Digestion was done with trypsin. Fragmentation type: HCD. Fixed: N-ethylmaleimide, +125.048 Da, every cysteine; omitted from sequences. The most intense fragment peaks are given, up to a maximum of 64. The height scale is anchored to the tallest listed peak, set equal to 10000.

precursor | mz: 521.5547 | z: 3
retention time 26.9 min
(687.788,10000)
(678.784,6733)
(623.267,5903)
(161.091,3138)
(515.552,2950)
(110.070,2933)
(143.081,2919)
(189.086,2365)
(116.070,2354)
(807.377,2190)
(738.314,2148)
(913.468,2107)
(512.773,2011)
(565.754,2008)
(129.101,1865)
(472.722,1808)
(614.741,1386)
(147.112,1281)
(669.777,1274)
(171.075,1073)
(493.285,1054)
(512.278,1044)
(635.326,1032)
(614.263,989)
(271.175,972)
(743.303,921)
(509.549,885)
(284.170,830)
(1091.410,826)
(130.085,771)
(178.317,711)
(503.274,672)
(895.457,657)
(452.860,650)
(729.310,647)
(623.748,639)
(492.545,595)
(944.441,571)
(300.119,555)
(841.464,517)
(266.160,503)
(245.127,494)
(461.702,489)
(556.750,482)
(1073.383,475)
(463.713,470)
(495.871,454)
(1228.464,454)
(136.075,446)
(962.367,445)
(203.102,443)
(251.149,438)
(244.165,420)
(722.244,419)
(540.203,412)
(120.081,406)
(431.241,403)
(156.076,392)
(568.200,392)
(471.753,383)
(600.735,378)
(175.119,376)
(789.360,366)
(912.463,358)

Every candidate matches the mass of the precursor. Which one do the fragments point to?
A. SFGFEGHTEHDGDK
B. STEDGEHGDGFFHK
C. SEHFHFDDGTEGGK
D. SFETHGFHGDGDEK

Which one? B, STEDGEHGDGFFHK. Matched b and y ions: 2 for A, 12 for B, 2 for C and 2 for D.

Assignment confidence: secure
Annotated peaks: 110.070: imm. H, 120.081: imm. F, 129.101: y1-18, 130.085: y1-17, 147.112: y1, 161.091: a2, 171.075: b2-18, 189.086: b2, 266.160: y2-18, 284.170: y2, 300.119: b3-18, 431.241: y3, 463.713: y8-18^2, 472.722: y8^2, 492.545: y13^3, 515.552: precursor-18^3, 556.750: y10-18^2, 565.754: y10^2, 614.263: y11-18^2, 623.267: y11^2, 635.326: y5, 678.784: y12-18^2, 687.788: y12^2, 729.310: y13-18^2, 738.314: y13^2, 789.360: y7-18, 807.377: y7, 944.441: y8